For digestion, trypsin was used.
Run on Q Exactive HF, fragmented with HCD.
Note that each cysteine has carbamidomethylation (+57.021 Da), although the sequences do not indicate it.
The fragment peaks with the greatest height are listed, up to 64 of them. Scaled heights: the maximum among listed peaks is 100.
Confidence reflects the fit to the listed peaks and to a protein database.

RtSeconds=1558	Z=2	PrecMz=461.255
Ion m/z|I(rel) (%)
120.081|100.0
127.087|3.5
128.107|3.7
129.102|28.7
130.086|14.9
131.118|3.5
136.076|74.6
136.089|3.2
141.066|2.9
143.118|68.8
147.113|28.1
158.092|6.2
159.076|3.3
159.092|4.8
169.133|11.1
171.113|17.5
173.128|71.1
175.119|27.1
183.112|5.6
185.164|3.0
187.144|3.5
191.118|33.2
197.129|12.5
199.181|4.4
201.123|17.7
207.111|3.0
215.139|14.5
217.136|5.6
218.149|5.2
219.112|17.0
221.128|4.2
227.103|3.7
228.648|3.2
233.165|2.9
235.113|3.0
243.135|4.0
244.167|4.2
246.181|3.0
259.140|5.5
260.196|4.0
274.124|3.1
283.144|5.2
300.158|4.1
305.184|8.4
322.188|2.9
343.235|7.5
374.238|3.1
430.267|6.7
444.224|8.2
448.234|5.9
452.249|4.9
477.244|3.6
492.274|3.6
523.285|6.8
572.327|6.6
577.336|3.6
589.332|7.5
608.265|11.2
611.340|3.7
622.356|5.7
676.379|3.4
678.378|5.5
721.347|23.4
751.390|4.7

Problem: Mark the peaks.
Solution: [(147.113, "y1 +K"), (218.149, "y2 +A"), (305.184, "y3 +S"), (452.249, "y4 +F"), (523.285, "y5 +A"), (622.356, "y6 +V"), (751.390, "y7 +E"), (171.113, "b2 +GL"), (300.158, "b3 +E"), (129.102, "y1-H2O"), (130.086, "y1-NH3"), (201.123, "y2-NH3"), (143.118, "a2"), (120.081, "imm. F")]

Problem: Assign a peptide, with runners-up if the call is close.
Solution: GLEVAFSAK - confident, 99%

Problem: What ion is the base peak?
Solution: Identity of m/z 120.081: imm. F - the immonium ion of phenylalanine.

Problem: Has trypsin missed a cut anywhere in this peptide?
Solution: None.

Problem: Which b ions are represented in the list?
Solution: b2 and b3.

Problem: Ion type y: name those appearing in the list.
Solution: y1, y2, y3, y4, y5, y6 and y7.